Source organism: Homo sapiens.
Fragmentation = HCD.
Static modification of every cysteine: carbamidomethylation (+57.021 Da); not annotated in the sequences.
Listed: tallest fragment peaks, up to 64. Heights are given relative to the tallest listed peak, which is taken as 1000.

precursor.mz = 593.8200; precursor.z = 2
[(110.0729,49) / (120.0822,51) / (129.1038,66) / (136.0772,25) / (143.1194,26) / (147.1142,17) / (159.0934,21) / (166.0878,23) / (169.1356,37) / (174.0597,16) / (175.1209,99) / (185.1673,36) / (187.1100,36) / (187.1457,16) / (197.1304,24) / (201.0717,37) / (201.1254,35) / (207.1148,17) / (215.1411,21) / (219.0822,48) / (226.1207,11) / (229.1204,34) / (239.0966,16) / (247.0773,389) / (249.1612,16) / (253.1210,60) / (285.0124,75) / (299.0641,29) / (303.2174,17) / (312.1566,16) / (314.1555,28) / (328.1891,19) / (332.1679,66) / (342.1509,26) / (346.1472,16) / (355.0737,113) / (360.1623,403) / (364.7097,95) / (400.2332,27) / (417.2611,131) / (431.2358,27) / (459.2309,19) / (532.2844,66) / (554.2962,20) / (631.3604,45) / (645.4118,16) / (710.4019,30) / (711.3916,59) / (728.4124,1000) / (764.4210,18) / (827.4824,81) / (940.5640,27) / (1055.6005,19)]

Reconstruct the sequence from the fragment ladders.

At charge 2+, a precursor m/z of 593.8200 gives a neutral mass of 1185.625 Da.

y ions, from the C-terminus, starting at water plus a proton (19.018):
y1 175.1209: +156.1031 = R
y2 303.2174: +128.0965 = K
y3 417.2611: +114.0437 = N
y4 532.2844: +115.0233 = D
y5 631.3604: +99.0760 = V
y6 728.4124: +97.0520 = P
y7 827.4824: +99.0700 = V
y8 940.5640: +113.0816 = L/I
y9 1055.6005: +115.0365 = D
Final y -> MH+: 131.03 = M

Series: b; read from: N-terminus; start: a proton (1.007):
b2 247.0773: +246.0700 = possibly D + M (order not shown)
b3 360.1623: +113.0850 = L/I
b4 459.2309: +99.0686 = V

MDIVPVDNKR matches; calculated mass 1185.618 Da. The mass differences alone cannot distinguish L from I.

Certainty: 99%
Explained peaks: 728.4124 -> y6, 360.1623 -> b3, 247.0773 -> b2, 417.2611 -> y3, 175.1209 -> y1, 364.7097 -> y6²⁺, 827.4824 -> y7, 532.2844 -> y4, 332.1679 -> a3, 711.3916 -> y6-NH3, 219.0822 -> a2, 631.3604 -> y5, 169.1356 -> internal VP-CO, 201.1254 -> internal DI-CO, 229.1204 -> internal DI, 710.4019 -> y6-H2O, 400.2332 -> y3-NH3, 431.2358 -> a4, 940.5640 -> y8, 342.1509 -> b3-H2O, 197.1304 -> internal VP, 554.2962 -> internal PVDNK, 1055.6005 -> y9, 328.1891 -> internal DIV, 459.2309 -> b4, 303.2174 -> y2, 312.1566 -> internal PVD